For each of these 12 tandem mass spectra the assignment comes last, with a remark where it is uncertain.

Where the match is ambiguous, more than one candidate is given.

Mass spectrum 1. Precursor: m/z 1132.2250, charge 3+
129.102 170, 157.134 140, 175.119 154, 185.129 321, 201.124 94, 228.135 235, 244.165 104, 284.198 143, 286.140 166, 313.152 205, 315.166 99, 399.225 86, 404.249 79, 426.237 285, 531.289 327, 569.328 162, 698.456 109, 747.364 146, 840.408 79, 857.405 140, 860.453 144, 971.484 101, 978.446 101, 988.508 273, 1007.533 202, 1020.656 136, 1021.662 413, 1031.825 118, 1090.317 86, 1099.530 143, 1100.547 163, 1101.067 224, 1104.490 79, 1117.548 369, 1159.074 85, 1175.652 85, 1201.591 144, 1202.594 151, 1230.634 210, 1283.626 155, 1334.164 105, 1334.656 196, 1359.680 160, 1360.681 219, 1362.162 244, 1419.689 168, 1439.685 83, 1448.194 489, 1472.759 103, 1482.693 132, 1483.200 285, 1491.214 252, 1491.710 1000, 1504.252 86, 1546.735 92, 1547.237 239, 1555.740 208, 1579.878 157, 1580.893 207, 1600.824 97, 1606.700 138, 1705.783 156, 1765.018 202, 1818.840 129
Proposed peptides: unidentified

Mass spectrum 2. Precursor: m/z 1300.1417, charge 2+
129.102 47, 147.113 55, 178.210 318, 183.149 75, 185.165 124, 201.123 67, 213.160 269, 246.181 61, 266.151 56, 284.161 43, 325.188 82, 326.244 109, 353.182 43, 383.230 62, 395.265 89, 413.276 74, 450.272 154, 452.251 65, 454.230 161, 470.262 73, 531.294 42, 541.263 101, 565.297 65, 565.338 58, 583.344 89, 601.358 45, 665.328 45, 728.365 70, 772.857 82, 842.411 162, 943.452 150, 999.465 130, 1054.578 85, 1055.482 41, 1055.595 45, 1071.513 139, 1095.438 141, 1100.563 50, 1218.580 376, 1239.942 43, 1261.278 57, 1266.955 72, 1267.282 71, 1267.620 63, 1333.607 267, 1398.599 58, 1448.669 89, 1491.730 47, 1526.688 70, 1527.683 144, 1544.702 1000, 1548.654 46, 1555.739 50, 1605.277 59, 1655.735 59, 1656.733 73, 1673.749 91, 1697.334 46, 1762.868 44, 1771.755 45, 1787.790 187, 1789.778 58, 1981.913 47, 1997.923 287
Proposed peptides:
#1 VIISTSPINEPNN[+0.9840]FQTNYDGFVK isolated at M+1 | high
Fragment ions: 129.102 -> y1-H2O | 147.113 -> y1 | 185.165 -> a2 | 201.123 -> IS internal | 213.160 -> b2 | 246.181 -> y2 | 325.188 -> PIN internal | 326.244 -> b3 | 395.265 -> b4-H2O | 413.276 -> b4 | 450.272 -> y4 | 454.230 -> PINE internal | 565.297 -> y5 | 583.344 -> b6-H2O | 601.358 -> b6 | 665.328 -> PINEPN internal | 728.365 -> y6 | 772.857 -> y13++ | 842.411 -> y7 | 943.452 -> y8 | 999.465 -> y17++ | 1054.578 -> b10 | 1055.595 -> b10 isotope | 1071.513 -> y9 | 1218.580 -> y10 | 1333.607 -> y11 | 1526.688 -> y13-H2O | 1527.683 -> y13-NH3 | 1544.702 -> y13 | 1655.735 -> y14-H2O | 1656.733 -> y14-NH3 | 1673.749 -> y14 | 1787.790 -> y15 | 1997.923 -> y17

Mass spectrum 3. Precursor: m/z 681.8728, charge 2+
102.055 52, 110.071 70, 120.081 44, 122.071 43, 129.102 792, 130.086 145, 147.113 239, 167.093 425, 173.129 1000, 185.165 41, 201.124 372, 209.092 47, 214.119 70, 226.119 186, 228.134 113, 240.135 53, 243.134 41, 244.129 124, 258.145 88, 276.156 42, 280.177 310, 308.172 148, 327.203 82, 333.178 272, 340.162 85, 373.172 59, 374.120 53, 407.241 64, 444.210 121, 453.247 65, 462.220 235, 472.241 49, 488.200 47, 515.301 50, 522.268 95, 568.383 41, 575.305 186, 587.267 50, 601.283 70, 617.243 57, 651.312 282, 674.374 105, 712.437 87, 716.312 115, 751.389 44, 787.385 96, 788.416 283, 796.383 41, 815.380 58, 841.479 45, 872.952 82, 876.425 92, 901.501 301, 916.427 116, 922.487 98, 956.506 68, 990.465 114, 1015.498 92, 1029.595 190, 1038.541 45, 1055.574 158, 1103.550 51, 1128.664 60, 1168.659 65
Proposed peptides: no confident match

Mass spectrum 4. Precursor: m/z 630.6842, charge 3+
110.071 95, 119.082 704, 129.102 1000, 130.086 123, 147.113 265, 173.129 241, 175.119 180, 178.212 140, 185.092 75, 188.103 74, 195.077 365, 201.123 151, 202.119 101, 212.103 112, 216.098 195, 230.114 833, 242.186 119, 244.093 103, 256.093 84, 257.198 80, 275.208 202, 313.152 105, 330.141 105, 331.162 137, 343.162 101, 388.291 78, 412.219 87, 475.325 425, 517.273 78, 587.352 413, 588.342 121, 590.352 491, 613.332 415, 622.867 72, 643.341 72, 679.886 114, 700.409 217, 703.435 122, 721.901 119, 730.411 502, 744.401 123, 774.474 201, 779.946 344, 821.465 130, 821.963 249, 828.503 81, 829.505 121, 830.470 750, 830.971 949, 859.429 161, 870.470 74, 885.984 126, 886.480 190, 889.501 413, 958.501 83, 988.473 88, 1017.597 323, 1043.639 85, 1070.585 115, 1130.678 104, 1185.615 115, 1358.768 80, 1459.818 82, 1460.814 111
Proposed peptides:
#1 TQTVTNNLKDAIN[+0.9840]SLKK isolated at M+1 | high
Fragment ions: 129.102 -> y1-H2O | 130.086 -> y1-NH3 | 147.113 -> y1 | 173.129 -> TV-CO internal | 188.103 -> TN-CO internal | 201.123 -> TV internal | 202.119 -> a2 | 212.103 -> b2-H2O | 216.098 -> TN internal | 230.114 -> b2 | 242.186 -> LK internal | 257.198 -> y2-H2O | 275.208 -> y2 | 313.152 -> b3-H2O | 330.141 -> TNN internal | 331.162 -> b3 | 388.291 -> y3 | 412.219 -> b4-H2O | 475.325 -> y4 | 590.352 -> y5 | 622.867 -> y11++ | 679.886 -> y12++ | 703.435 -> y6 | 721.901 -> y13-NH3++ | 730.411 -> y13++ | 774.474 -> y7 | 779.946 -> y14++ | 821.465 -> y15-H2O++ | 821.963 -> y15-NH3++ | 830.470 -> y15++ | 830.971 -> y15++ isotope | 885.984 -> y16-NH3++ | 886.480 -> y16-NH3++ isotope | 889.501 -> y8 | 1017.597 -> y9 | 1130.678 -> y10 | 1358.768 -> y12 | 1459.818 -> y13 | 1460.814 -> y13 isotope

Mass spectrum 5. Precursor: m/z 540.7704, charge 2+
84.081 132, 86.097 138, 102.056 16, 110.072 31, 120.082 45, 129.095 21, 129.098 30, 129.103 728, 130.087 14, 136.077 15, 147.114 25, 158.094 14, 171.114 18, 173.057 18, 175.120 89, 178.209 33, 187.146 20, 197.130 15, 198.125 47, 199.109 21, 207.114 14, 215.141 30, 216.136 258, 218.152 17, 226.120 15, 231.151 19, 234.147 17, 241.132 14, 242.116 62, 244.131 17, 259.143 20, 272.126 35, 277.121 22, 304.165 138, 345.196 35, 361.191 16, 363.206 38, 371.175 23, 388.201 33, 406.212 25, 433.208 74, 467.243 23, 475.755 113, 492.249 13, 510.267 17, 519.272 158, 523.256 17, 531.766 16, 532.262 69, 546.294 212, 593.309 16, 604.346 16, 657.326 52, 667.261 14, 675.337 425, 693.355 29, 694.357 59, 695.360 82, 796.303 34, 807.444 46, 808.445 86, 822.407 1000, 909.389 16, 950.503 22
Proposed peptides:
#1 [+42.0106]-SKFELEER isolated at M+1 | high
Fragment ions: 84.081 -> immonium K-NH3 | 86.097 -> immonium L/I | 102.056 -> a1 | 120.082 -> immonium F | 158.094 -> y1-NH3 | 175.120 -> y1 | 277.121 -> FE internal | 304.165 -> y2 | 433.208 -> y3 | 467.243 -> y7-NH3++ | 475.755 -> y7++ | 531.766 -> p-NH3++ | 532.262 -> p-NH3++ isotope | 546.294 -> y4 | 657.326 -> y5-H2O | 675.337 -> y5 | 822.407 -> y6 | 950.503 -> y7

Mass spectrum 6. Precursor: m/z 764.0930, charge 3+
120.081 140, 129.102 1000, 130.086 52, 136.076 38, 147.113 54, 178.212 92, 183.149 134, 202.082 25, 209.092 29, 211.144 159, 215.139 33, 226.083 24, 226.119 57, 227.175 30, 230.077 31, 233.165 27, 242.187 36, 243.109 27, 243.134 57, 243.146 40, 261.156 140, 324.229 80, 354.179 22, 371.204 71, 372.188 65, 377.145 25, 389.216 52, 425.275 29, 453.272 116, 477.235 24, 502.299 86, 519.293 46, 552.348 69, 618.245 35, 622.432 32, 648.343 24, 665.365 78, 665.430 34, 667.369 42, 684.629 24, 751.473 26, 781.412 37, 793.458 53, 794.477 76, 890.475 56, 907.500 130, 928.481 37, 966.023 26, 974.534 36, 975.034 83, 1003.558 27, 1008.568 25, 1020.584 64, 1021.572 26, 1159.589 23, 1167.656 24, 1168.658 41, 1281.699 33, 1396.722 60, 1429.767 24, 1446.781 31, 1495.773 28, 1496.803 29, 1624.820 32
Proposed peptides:
#1 [+42.0106]-GLKPLLEVDNFINKYIQNK isolated at M+2 | high
Fragment ions: 120.081 -> immonium F | 129.102 -> y1-H2O | 130.086 -> y1-NH3 | 136.076 -> immonium Y | 147.113 -> y1 | 243.146 -> y2-H2O | 261.156 -> y2 | 324.229 -> PLL internal | 371.204 -> y3-H2O | 372.188 -> y3-NH3 | 377.145 -> DNF internal | 389.216 -> y3 | 453.272 -> PLLE internal | 502.299 -> y4 | 519.293 -> INKY internal | 552.348 -> PLLEV internal | 648.343 -> y5-NH3 | 665.365 -> y5 | 667.369 -> PLLEVD internal | 890.475 -> y7-NH3 | 907.500 -> y7 | 966.023 -> y16-NH3++ | 974.534 -> y16++ | 975.034 -> y16++ isotope | 1003.558 -> y8-NH3 | 1020.584 -> y8 | 1021.572 -> y8 isotope | 1167.656 -> y9 | 1168.658 -> y9 isotope | 1281.699 -> y10 | 1396.722 -> y11 | 1624.820 -> y13

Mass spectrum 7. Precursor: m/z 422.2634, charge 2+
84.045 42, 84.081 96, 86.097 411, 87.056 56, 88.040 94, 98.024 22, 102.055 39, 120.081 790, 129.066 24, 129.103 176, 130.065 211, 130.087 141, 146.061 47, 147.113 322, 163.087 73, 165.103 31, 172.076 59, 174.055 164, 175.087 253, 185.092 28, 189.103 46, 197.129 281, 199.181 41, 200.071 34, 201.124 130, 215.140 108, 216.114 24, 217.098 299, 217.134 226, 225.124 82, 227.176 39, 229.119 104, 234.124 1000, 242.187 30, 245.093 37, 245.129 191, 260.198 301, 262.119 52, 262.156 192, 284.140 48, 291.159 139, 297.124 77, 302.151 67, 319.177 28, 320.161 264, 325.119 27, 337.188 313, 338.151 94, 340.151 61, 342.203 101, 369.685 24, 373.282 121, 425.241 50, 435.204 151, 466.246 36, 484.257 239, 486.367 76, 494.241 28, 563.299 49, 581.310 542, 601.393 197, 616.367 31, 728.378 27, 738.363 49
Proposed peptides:
#1 ELN[+0.9840]LIIK | high
Fragment ions: 84.045 -> immonium E-H2O | 84.081 -> immonium K-NH3 | 86.097 -> immonium L/I | 102.055 -> a1 | 129.103 -> y1-H2O | 130.087 -> y1-NH3 | 147.113 -> y1 | 215.140 -> a2 | 225.124 -> b2-H2O | 242.187 -> y2-H2O | 260.198 -> y2 | 340.151 -> b3-H2O | 342.203 -> LN[+0.9840]L internal | 373.282 -> y3 | 486.367 -> y4 | 601.393 -> y5

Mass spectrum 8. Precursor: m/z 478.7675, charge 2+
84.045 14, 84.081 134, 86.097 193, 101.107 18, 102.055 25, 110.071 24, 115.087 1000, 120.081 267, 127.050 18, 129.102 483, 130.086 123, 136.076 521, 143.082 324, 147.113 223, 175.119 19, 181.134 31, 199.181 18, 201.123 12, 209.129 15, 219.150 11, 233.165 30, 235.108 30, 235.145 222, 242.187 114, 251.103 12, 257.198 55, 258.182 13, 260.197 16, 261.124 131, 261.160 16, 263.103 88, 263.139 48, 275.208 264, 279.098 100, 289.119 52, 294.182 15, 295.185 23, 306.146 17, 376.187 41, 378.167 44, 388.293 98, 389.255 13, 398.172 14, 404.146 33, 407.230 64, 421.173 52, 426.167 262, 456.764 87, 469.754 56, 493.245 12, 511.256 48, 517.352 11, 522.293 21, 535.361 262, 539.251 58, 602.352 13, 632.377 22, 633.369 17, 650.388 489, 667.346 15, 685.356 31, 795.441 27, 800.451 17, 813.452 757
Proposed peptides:
#1 [+42.0106]-VYDFLKK isolated at M+2 | fairly high
Fragment ions: 84.081 -> immonium K-NH3 | 86.097 -> immonium L/I | 101.107 -> immonium K | 120.081 -> immonium F | 129.102 -> y1-H2O | 130.086 -> y1-NH3 | 136.076 -> immonium Y | 147.113 -> y1 | 233.165 -> FL-CO internal | 235.108 -> DF-CO internal | 242.187 -> LK internal | 251.103 -> YD-CO internal | 257.198 -> y2-H2O | 258.182 -> y2-NH3 | 261.160 -> FL internal | 263.103 -> DF internal | 275.208 -> y2 | 279.098 -> YD internal | 376.187 -> DFL internal | 388.293 -> y3 | 389.255 -> FLK internal | 407.230 -> y6++ | 426.167 -> YDF internal | 517.352 -> y4-H2O | 535.361 -> y4 | 539.251 -> YDFL internal | 632.377 -> y5-H2O | 633.369 -> y5-H2O isotope | 650.388 -> y5 | 795.441 -> y6-H2O | 813.452 -> y6

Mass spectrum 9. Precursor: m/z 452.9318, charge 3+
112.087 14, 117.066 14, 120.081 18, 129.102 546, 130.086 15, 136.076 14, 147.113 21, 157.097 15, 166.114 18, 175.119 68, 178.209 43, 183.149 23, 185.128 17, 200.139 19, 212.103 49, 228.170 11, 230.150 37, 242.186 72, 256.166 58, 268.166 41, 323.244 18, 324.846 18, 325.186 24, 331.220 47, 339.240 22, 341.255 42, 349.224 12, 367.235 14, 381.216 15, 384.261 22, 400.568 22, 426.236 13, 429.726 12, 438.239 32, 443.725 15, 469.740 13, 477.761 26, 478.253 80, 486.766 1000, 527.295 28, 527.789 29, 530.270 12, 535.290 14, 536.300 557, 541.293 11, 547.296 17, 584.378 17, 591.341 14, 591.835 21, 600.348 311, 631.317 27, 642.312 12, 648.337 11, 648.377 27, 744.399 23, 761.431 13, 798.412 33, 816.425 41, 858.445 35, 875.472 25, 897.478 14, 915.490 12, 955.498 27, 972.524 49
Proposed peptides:
#1 [+42.0106]-IKVPNLTSERR isolated at M+2 | high
Fragment ions: 112.087 -> immonium R-NH3 | 166.114 -> y2++ | 175.119 -> y1 | 212.103 -> PN internal | 228.170 -> KV internal | 324.846 -> y8+++ | 325.186 -> PNL internal | 331.220 -> y2 | 381.216 -> y6++ | 400.568 -> y10+++ | 426.236 -> PNLT internal | 429.726 -> y7-NH3++ | 438.239 -> y7++ | 477.761 -> y8-H2O++ | 478.253 -> y8-NH3++ | 486.766 -> y8++ | 527.295 -> y9-H2O++ | 527.789 -> y9-NH3++ | 530.270 -> y4-NH3 | 536.300 -> y9++ | 547.296 -> y4 | 591.341 -> y10-H2O++ | 591.835 -> y10-NH3++ | 600.348 -> y10++ | 631.317 -> y5-NH3 | 642.312 -> PNLTSE internal | 648.337 -> y5 | 744.399 -> y6-NH3 | 761.431 -> y6 | 858.445 -> y7-NH3 | 875.472 -> y7 | 955.498 -> y8-NH3 | 972.524 -> y8

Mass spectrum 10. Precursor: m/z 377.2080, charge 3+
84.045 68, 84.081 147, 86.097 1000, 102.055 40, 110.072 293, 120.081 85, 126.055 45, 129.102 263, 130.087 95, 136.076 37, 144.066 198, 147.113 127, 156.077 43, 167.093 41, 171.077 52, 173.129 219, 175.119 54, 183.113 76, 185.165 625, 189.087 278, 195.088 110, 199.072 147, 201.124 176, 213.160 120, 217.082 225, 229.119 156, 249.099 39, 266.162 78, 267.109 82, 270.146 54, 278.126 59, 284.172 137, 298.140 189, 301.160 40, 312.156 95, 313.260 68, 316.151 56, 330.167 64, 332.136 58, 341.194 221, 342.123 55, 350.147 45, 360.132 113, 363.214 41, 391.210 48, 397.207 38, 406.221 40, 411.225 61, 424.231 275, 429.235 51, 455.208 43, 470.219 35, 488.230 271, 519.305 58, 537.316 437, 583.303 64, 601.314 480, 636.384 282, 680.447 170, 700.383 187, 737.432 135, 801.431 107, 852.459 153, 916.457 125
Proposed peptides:
#1 VIDTVIM[+15.9949]GHK isolated at M+1 | high
Fragment ions: 84.081 -> immonium K-NH3 | 86.097 -> immonium L/I | 110.072 -> immonium H | 129.102 -> y1-H2O | 130.087 -> y1-NH3 | 147.113 -> y1 | 167.093 -> GH-CO internal | 173.129 -> TV-CO internal | 183.113 -> TV-H2O internal | 185.165 -> a2 | 189.087 -> DT-CO internal | 195.088 -> GH internal | 199.072 -> DT-H2O internal | 201.124 -> TV internal | 213.160 -> b2 | 217.082 -> DT internal | 229.119 -> ID internal | 266.162 -> y2-H2O | 284.172 -> y2 | 298.140 -> DTV-H2O internal | 301.160 -> y5++ | 312.156 -> IDT-H2O internal | 316.151 -> DTV internal | 330.167 -> IDT internal | 341.194 -> y3 | 342.123 -> M[+15.9949]GH internal | 411.225 -> b4-H2O | 424.231 -> y4-CH4SO | 429.235 -> b4 | 455.208 -> IM[+15.9949]GH internal | 470.219 -> y4-H2O | 488.230 -> y4 | 537.316 -> y5-CH4SO | 601.314 -> y5 | 636.384 -> y6-CH4SO | 700.383 -> y6 | 737.432 -> y7-CH4SO | 801.431 -> y7 | 852.459 -> y8-CH4SO | 916.457 -> y8

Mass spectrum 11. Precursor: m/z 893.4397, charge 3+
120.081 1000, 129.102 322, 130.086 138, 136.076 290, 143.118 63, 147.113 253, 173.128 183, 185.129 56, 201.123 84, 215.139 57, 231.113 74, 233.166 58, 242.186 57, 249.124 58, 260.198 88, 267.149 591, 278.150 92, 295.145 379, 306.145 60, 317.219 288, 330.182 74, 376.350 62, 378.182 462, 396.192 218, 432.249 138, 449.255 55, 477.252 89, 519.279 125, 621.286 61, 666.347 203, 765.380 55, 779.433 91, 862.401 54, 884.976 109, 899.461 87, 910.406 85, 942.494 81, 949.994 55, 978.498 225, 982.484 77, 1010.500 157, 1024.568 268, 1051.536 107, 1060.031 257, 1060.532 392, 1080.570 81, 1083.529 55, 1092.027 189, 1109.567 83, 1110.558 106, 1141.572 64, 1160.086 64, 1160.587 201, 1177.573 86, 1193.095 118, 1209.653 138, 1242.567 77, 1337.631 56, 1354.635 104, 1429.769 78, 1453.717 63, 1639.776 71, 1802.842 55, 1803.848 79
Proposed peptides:
#1 FFTVYGTYGRPDM[+15.9949]ALYLFSDGIK isolated at M+1 | high
Fragment ions: 120.081 -> immonium F | 129.102 -> y1-H2O | 130.086 -> y1-NH3 | 136.076 -> immonium Y | 147.113 -> y1 | 173.128 -> TV-CO internal | 185.129 -> AL internal | 201.123 -> TV internal | 231.113 -> FT-H2O internal | 242.186 -> y2-H2O | 249.124 -> FT internal | 260.198 -> y2 | 267.149 -> a2 | 295.145 -> b2 | 317.219 -> y3 | 378.182 -> b3-H2O | 396.192 -> b3 | 432.249 -> y4 | 477.252 -> b4-H2O | 519.279 -> y5 | 666.347 -> y6 | 779.433 -> y7 | 942.494 -> y8 | 978.498 -> y18-CH4SO++ | 1010.500 -> y18++ | 1060.031 -> y19-CH4SO++ | 1060.532 -> y19-CH4SO++ isotope | 1083.529 -> y19-NH3++ | 1092.027 -> y19++ | 1109.567 -> y20-CH4SO++ | 1141.572 -> y20++ | 1209.653 -> y11-CH4SO

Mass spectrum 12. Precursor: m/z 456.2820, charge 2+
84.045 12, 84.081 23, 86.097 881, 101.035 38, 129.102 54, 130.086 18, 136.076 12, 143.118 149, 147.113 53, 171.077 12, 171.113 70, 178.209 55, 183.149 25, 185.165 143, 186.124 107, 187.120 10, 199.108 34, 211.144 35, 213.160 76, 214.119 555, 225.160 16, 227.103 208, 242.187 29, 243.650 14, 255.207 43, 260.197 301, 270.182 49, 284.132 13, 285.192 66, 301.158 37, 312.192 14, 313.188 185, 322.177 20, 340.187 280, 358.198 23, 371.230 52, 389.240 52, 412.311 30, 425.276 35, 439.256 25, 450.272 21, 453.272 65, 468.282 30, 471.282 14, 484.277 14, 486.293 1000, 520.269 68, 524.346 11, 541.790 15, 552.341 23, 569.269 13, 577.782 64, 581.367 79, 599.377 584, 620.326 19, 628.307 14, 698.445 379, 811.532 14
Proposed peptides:
#1 [+42.0106]-GLVLPELK isolated at M+1 | fairly high
Fragment ions: 84.045 -> immonium E-H2O | 84.081 -> immonium K-NH3 | 86.097 -> immonium L/I | 129.102 -> y1-H2O | 130.086 -> y1-NH3 | 147.113 -> y1 | 183.149 -> LP-CO internal | 185.165 -> LV-CO internal | 199.108 -> PE-CO internal | 211.144 -> LP internal | 213.160 -> LV internal | 227.103 -> PE internal | 242.187 -> y2-H2O | 243.650 -> y4++ | 260.197 -> y2 | 312.192 -> b3 | 322.177 -> LPE-H2O internal | 340.187 -> LPE internal | 371.230 -> y3-H2O | 389.240 -> y3 | 425.276 -> b4 | 439.256 -> VLPE internal | 453.272 -> LPEL internal | 468.282 -> y4-H2O | 486.293 -> y4 | 581.367 -> y5-H2O | 599.377 -> y5 | 698.445 -> y6 | 811.532 -> y7

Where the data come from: The sample was obtained from Borreliella burgdorferi.